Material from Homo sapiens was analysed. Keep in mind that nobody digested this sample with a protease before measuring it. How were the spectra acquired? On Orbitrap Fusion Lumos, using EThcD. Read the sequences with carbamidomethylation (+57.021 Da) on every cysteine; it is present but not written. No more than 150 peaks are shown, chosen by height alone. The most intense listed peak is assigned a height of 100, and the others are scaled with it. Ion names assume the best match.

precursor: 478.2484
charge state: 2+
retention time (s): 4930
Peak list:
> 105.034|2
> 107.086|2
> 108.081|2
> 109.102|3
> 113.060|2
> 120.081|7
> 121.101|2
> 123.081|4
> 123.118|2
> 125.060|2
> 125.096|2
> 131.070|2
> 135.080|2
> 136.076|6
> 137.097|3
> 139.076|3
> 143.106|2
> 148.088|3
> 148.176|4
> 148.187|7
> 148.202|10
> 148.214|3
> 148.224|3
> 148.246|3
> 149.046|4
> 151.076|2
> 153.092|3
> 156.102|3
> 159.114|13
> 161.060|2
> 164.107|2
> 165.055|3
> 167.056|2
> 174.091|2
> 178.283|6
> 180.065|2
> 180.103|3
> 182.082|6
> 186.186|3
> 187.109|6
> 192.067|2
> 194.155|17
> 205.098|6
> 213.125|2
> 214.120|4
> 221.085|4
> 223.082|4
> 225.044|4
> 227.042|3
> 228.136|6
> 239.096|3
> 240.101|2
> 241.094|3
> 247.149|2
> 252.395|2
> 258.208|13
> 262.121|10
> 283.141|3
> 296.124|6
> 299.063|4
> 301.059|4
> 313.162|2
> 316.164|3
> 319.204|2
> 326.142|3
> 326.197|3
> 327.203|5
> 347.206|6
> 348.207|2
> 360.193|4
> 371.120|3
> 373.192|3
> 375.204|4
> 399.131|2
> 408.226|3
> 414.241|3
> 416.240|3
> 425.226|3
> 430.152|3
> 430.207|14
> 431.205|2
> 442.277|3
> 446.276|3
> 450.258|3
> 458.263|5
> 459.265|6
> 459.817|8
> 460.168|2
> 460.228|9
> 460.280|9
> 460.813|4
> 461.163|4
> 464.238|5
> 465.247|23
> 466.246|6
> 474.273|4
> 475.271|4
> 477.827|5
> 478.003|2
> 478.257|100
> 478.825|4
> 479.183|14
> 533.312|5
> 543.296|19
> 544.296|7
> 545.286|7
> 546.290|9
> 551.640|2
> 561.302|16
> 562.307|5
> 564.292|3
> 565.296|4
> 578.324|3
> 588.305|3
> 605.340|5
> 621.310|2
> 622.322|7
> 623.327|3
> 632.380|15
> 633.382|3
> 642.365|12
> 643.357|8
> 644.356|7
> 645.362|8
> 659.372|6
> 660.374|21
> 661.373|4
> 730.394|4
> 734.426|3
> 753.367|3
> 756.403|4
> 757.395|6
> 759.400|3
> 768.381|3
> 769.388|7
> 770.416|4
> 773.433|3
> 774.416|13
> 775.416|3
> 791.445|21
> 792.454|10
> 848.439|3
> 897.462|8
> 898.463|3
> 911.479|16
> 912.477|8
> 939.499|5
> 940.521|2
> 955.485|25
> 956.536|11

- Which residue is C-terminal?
  Tyrosine [Y].

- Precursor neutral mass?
  954.482 Da, calculated as (m/z − 1.00728) × 2.

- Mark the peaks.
  182.082 (y1 +Y) | 296.124 (y2 +N) | 565.296 (y5 +GLV) | 622.322 (y6 +G) | 769.388 (y7 +F) | 753.367 (z7) | 187.109 (b2 +SV) | 561.302 (b6) | 660.374 (b7 +V) | 774.416 (b8 +N) | 408.226 (c4) | 465.247 (c5 +G) | 578.324 (c6 +L) | 791.445 (c8 +VN) | 316.164 (b3-18) | 373.192 (b4-18) | 430.207 (b5-18) | 543.296 (b6-18) | 642.365 (b7-18) | 756.403 (b8-18) | 757.395 (b8-17) | 464.238 (c5-1) | 159.114 (a2) | 533.312 (a6) | 632.380 (a7) | 955.485 (precursor) | 228.136 (GGL internal) | 262.121 (FGG internal) | 327.203 (LVN internal) | 375.204 (FGGL internal) | 120.081 (F immonium) | 136.076 (Y immonium) | 466.246 (c5 13C) | 544.296 (b6-18 13C) | 562.307 (b6 13C) | 623.327 (y6 13C) | 633.382 (a7 13C) | 661.373 (b7 13C) | 775.416 (b8 13C) | 792.454 (c8 13C)

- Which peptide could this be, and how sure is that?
  SVFGGLVNY (prob. 99%)

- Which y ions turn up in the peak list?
  y1, y2, y5, y6 and y7.

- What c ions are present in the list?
  c4, c5, c6 and c8.